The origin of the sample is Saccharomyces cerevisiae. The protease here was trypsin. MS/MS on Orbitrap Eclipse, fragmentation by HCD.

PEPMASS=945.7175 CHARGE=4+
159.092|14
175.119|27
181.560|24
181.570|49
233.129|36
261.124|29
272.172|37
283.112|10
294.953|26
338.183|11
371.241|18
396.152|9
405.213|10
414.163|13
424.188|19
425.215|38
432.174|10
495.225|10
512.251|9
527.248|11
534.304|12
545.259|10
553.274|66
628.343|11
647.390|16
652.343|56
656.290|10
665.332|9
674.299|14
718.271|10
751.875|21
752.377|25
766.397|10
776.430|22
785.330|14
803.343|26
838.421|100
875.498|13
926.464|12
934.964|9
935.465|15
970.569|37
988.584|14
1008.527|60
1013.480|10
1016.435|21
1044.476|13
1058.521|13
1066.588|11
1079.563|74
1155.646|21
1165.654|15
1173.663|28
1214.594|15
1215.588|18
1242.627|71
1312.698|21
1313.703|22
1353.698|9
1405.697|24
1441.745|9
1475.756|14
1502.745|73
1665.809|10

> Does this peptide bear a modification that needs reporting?
Yes (oxidation on M20 and acetylation on K26).

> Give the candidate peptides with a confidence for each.
* AGSSELEEPIAIRPTSETVM[Oxidation]YPYYAK[Acetyl]WVQSYR (99%)

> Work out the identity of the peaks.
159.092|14 imm W
175.119|27 y1
181.560|24 n/a
181.570|49 n/a
233.129|36 internal YP-CO
261.124|29 internal YP
272.172|37 n/a
283.112|10 n/a
294.953|26 n/a
338.183|11 y2
371.241|18 n/a
396.152|9 n/a
405.213|10 internal YAK[Acetyl]
414.163|13 b5-H2O
424.188|19 internal YPY
425.215|38 y3
432.174|10 b5
495.225|10 internal PYYA
512.251|9 n/a
527.248|11 b6-H2O
534.304|12 n/a
545.259|10 b6
553.274|66 y4
628.343|11 n/a
647.390|16 n/a
652.343|56 y5
656.290|10 b7-H2O
665.332|9 internal PYYAK[Acetyl]
674.299|14 b7
718.271|10 n/a
751.875|21 y11^2+
752.377|25 y11^2+ M+1
766.397|10 n/a
776.430|22 n/a
785.330|14 b8-H2O
803.343|26 b8
838.421|100 y6
875.498|13 n/a
926.464|12 n/a
934.964|9 b18^2+
935.465|15 b18^2+ M+1
970.569|37 n/a
988.584|14 n/a
1008.527|60 y7
1013.480|10 b10
1016.435|21 n/a
1044.476|13 n/a
1058.521|13 n/a
1066.588|11 n/a
1079.563|74 y8
1155.646|21 n/a
1165.654|15 n/a
1173.663|28 n/a
1214.594|15 n/a
1215.588|18 n/a
1242.627|71 y9
1312.698|21 n/a
1313.703|22 n/a
1353.698|9 b13
1405.697|24 y10
1441.745|9 n/a
1475.756|14 n/a
1502.745|73 y11
1665.809|10 y12

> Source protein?
Putative proline--tRNA ligase YHR020W (YHR020W, P38708), residues 278 to 309.

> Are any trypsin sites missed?
No, none.

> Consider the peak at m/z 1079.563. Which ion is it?
mz=1079.563; ion=y8; description=the last 8 residues (AKWVQSYR), charge 1+

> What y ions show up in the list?
y1, y2, y3, y4, y5, y6, y7, y8, y9, y10, y11 and y12.